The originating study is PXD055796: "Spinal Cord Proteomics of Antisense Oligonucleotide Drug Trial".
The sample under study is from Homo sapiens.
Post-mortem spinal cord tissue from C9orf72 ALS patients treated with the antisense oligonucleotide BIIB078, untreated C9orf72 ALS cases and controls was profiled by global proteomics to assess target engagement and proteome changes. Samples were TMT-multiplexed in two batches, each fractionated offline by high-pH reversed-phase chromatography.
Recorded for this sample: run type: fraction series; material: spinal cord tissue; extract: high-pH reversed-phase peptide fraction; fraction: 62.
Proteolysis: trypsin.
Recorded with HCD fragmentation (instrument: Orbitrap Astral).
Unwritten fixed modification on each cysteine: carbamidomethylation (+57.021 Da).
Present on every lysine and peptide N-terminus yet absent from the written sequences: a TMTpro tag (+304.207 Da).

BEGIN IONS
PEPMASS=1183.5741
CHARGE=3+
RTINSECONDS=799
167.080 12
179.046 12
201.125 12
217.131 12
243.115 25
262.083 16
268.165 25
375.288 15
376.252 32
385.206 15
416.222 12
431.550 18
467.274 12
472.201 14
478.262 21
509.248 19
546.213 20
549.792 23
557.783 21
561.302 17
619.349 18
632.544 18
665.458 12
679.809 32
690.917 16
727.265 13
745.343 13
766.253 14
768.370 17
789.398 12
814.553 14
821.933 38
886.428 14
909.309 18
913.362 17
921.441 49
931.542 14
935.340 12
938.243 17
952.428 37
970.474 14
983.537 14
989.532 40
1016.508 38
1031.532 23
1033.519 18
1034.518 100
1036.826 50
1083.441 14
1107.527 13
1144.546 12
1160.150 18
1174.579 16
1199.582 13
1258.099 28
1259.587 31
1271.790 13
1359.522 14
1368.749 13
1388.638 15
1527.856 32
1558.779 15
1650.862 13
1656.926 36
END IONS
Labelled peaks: 268.165 int(PAV), 376.252 b1, 416.222 y4, 789.398 b5-H2O, 921.441 b6, 1016.508 y9, 1034.518 b7, 1144.546 y11, 1258.099 y24++, 1259.587 y12, 1388.638 y13, 1527.856 b12
Candidate sequences: {"ACSPSNIPAVIITDMGTQEDGALEETQGSPR": "90%"}
Elemental formula: C141[13C]7H243N39[15N]2O55S2; Calculated mass: 3547.7095 Da; Protein: Inositol-trisphosphate 3-kinase B (ITPKB, P27987); Measured neutral mass: 3547.700 Da; Order not fixed by the main ion series: C2-N6, P8-I12, T13-Q18, G21-A22, L23-Q27, G28-R31